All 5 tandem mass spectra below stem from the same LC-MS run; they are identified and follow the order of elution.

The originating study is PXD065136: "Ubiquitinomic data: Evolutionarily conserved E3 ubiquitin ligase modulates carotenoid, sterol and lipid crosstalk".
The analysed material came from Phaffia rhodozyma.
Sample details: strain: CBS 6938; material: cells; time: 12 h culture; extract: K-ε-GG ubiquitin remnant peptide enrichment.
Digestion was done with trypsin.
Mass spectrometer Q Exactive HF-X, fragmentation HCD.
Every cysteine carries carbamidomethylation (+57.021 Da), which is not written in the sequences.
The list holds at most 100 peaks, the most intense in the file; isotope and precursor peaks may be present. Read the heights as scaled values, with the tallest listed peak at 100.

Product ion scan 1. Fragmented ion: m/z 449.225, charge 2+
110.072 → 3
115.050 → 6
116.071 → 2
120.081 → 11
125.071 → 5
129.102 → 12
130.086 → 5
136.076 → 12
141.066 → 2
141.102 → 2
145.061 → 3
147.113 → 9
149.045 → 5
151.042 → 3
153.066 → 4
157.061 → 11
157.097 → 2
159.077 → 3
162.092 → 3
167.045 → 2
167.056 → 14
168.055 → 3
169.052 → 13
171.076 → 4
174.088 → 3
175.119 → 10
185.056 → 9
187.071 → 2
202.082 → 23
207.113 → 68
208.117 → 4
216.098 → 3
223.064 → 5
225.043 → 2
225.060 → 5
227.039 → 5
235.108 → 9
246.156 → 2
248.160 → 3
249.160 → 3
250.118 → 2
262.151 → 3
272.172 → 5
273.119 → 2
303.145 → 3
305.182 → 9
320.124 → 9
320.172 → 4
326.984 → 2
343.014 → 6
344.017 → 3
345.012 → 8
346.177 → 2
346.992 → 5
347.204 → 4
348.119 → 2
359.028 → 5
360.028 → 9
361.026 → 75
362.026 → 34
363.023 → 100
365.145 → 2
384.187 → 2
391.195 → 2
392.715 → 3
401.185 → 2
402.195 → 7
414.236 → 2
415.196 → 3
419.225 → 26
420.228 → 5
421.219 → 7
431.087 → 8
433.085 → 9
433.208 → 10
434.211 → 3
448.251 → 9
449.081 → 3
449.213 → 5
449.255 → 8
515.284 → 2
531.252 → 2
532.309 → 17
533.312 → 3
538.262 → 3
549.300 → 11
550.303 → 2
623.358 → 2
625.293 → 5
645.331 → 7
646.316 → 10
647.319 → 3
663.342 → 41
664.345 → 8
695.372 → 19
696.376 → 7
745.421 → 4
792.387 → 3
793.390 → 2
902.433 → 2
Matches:
1. SNYINGTK via the M+1 peak (0.90)
Peak annotations: 419.225 y4; 202.082 b2; 695.372 y6; 532.309 y5; 136.076 immonium Y; 129.102 y1-H2O; 185.056 b2-NH3; 305.182 y3; 147.113 y1; 696.376 y6 13C; 402.195 y4-NH3; 130.086 y1-NH3; 420.228 y4 13C; 533.312 y5 13C; 792.387 y7-NH3; 174.088 a2; 248.160 y2; 515.284 y5-NH3; 793.390 y7-NH3 13C; 348.119 b3-NH3; 365.145 b3
Probable co-eluting peptide: SFNTTTAR (2+), giving 175.119 y1; 235.108 b2; 246.156 y2; 347.204 y3; 448.251 y4; 549.300 y5; 663.342 y6

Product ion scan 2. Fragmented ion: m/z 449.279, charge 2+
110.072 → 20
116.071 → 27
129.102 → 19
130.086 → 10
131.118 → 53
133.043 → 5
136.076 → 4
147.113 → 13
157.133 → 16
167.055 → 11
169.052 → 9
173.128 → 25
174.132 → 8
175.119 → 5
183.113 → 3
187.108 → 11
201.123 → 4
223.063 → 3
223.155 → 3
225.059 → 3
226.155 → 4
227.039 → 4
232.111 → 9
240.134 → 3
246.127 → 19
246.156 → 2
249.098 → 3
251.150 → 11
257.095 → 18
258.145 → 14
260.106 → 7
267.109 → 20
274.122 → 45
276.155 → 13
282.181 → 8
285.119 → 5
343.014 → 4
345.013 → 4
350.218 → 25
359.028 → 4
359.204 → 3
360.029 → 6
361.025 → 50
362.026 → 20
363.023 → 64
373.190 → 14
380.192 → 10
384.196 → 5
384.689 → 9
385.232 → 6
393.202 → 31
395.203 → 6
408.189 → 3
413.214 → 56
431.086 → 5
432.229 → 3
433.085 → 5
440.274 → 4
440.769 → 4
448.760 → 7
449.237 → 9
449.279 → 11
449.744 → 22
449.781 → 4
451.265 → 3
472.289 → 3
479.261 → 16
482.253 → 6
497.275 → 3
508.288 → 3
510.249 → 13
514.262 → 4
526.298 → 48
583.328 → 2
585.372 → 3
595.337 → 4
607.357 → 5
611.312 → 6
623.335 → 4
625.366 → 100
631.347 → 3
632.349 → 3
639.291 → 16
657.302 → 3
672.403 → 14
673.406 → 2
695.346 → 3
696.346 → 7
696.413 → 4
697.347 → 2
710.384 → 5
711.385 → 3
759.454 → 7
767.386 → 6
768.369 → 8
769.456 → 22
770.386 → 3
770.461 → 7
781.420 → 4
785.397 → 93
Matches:
1. KPSLISPR (0.90)
Peak annotations: 769.456 y7; 672.403 y6; 449.279 p^2; 770.461 y7 13C; 385.232 y7^2; 175.119 y1; 440.769 p-NH3^2; 440.274 p-H2O^2; 449.781 p^2 13C; 226.155 b2; 472.289 y4; 585.372 y5; 359.204 y3; 673.406 y6 13C
Probable co-eluting peptide: LCVLHEK (2+), giving 147.113 y1; 274.122 b2; 276.155 y2; 373.190 b3; 413.214 y3; 526.298 y4; 623.335 b5; 625.366 y5; 785.397 y6

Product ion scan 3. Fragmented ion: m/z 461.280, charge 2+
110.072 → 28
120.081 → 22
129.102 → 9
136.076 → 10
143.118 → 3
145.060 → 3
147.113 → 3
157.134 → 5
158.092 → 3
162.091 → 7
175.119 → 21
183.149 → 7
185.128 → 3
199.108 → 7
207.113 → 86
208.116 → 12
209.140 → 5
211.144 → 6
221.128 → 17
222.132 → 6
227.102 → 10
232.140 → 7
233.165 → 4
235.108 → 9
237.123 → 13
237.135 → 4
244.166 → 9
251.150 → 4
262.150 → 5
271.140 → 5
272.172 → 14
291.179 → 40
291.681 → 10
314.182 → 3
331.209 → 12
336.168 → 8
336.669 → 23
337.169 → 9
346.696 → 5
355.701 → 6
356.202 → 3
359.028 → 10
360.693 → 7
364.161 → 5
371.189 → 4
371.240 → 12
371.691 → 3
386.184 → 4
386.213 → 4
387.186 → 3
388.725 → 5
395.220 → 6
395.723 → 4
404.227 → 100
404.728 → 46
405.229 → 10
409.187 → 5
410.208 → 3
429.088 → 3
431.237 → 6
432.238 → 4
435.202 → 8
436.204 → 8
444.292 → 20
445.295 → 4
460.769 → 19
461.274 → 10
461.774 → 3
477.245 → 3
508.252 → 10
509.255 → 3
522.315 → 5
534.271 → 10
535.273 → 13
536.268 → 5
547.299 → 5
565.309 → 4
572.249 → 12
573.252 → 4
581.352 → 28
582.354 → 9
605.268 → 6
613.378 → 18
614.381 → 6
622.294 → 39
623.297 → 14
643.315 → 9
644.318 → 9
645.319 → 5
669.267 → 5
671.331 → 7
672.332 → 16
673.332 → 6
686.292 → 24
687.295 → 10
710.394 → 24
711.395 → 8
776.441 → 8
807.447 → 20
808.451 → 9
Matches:
1. HSIQVLPK (0.90)
Peak annotations: 110.072 immonium H; 129.102 y1-H2O; 244.166 y2; 547.299 b5-H2O; 565.309 b5; 147.113 y1
Probable co-eluting peptide: IPEHLVGR (2+), giving 175.119 y1; 211.144 b2; 232.140 y2; 331.209 y3; 444.292 y4; 477.245 b4; 581.352 y5; 710.394 y6; 807.447 y7

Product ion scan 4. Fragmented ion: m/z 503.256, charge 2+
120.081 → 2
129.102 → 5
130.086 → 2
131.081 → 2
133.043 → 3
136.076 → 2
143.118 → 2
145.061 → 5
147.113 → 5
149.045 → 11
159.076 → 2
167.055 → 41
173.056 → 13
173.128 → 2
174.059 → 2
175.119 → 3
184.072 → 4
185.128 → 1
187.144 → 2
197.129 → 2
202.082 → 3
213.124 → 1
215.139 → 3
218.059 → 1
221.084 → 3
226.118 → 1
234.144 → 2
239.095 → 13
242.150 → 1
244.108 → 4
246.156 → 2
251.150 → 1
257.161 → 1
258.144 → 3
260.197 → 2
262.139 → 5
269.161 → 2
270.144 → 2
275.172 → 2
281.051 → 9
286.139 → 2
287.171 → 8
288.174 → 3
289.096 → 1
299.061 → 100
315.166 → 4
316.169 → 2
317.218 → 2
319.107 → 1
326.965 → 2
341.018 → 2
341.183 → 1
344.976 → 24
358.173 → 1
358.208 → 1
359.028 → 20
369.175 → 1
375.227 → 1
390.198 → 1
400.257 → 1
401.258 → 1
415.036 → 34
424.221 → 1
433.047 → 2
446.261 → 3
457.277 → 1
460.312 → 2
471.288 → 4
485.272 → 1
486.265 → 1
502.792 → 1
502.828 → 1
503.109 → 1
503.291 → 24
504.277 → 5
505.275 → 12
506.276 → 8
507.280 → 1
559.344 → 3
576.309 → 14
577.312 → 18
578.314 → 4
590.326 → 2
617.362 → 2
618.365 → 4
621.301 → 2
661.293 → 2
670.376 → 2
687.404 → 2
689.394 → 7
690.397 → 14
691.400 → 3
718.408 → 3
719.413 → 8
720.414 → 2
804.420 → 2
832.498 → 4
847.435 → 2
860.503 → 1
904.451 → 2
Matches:
1. TGCQLALDK (0.90)
Peak annotations: 147.113 y1; 129.102 y1-H2O; 262.139 y2; 446.261 y4; 133.043 immonium C(cam); 559.344 y5; 159.076 b2; 130.086 y1-NH3; 904.451 y8; 131.081 a2; 687.404 y6; 670.376 y6-NH3; 847.435 y7; 375.227 y3; 424.221 y7^2; 319.107 b3

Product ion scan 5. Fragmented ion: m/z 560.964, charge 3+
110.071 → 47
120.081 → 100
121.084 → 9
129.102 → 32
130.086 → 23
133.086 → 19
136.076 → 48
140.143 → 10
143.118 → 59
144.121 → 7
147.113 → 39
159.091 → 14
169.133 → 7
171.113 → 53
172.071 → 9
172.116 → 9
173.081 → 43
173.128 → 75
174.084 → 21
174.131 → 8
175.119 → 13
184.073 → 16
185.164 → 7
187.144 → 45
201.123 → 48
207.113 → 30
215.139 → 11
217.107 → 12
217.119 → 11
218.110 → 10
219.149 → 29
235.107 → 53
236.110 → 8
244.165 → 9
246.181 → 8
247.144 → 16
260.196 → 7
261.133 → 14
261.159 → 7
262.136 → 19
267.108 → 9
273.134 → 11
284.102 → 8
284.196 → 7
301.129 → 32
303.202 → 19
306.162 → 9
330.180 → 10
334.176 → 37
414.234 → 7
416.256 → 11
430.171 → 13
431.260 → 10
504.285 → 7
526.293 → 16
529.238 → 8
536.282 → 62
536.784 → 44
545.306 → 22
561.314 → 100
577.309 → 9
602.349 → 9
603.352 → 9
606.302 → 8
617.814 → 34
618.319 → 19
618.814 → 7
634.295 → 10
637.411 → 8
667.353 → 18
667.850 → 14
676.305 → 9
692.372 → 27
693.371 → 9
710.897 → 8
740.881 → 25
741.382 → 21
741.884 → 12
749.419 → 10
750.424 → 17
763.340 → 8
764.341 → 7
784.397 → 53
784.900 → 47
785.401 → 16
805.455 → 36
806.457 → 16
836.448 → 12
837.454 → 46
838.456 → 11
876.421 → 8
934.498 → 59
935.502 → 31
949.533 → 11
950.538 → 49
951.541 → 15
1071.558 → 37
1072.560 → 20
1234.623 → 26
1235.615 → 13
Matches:
1. ISFVYHELFNQGVK (0.99)
Peak annotations: 120.081 immonium F; 173.128 a2; 536.282 y9^2; 934.498 y8; 235.107 internal SF; 784.397 y13^2; 136.076 immonium Y; 201.123 b2; 784.900 y13^2 13C; 110.071 immonium H; 536.784 y9^2 13C; 147.113 y1; 334.176 internal SFV; 1071.558 y9; 805.455 y7; 617.814 y10^2; 129.102 y1-H2O; 301.129 internal YH; 935.502 y8 13C; 207.113 internal SF-CO; 219.149 internal FV-CO; 692.372 y6; 1234.623 y10; 740.881 y12^2; 130.086 y1-NH3; 545.306 y5; 741.382 y12^2 13C; 1072.560 y9 13C; 618.319 y10^2 13C; 303.202 y3; 667.353 y11^2; 785.401 y13^2 13C2; 247.144 internal FV; 806.457 y7 13C; 667.850 y11^2 13C; 430.171 internal YHE; 741.884 y12^2 13C2; 273.134 internal YH-CO; 431.260 y4; 330.180 b3-H2O; 267.108 internal HE; 121.084 immonium F 13C; 693.371 y6 13C; 246.181 y2; 529.238 internal VYHE; 174.131 a2 13C; 876.421 b7; 236.110 internal SF 13C; 414.234 y4-NH3; 261.159 internal LF